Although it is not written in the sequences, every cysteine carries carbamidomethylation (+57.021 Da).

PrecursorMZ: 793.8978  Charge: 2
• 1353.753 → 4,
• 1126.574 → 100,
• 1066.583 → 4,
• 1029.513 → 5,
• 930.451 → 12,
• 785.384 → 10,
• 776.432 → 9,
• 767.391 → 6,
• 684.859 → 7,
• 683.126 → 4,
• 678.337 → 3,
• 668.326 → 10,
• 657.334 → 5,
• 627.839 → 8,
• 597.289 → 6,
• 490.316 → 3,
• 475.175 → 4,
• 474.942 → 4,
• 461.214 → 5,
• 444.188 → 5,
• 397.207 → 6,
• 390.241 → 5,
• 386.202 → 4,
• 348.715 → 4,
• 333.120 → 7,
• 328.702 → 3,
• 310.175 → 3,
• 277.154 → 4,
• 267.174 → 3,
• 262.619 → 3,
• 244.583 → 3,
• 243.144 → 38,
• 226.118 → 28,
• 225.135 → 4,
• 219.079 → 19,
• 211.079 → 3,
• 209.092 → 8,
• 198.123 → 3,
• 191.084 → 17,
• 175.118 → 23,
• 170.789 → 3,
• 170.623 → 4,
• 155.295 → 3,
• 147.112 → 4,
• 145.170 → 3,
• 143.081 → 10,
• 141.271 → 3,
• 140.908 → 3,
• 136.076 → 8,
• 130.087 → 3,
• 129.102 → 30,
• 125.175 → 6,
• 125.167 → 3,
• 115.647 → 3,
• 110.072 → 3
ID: SMNKPVYVAAESYK
Estimated confidence: confident
Elemental formula: C71H111N17O22S; Error: +0.0 ppm; Matched intensity: 66%; Bond coverage: 11 of 13; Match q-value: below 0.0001; Measured neutral mass: 1585.781 Da
Annotated peaks: 1126.574 is y10, 243.144 is int. NK, 129.102 is y1-H2O, 219.079 is b2, 191.084 is a2, 930.451 is y8, 785.384 is prec-NH3(2+), 668.326 is y6, 143.081 is int. AA, 627.839 is y11(2+), 136.076 is Imm-Y, 333.120 is b3, 684.859 is y12(2+), 397.207 is y3, 767.391 is y7, 597.289 is y5, 1029.513 is y9, 444.188 is b4-NH3, 657.334 is b6, 461.214 is b4, 147.112 is y1, 310.175 is y2, 130.087 is y1-NH3

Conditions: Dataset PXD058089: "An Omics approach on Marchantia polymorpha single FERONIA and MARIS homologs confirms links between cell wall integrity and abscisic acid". The sample was prepared from Marchantia polymorpha. Sample details: run type: fraction series; material: thallus with rhizoids; pooled conditions: Tak-1, Tak-2, Mpfer-1, Mpmri-1; extract: strong cation exchange fractionation; fraction: SCX fraction 8. Enzyme: trypsin. Instrument and fragmentation method: Q Exactive Plus, HCD.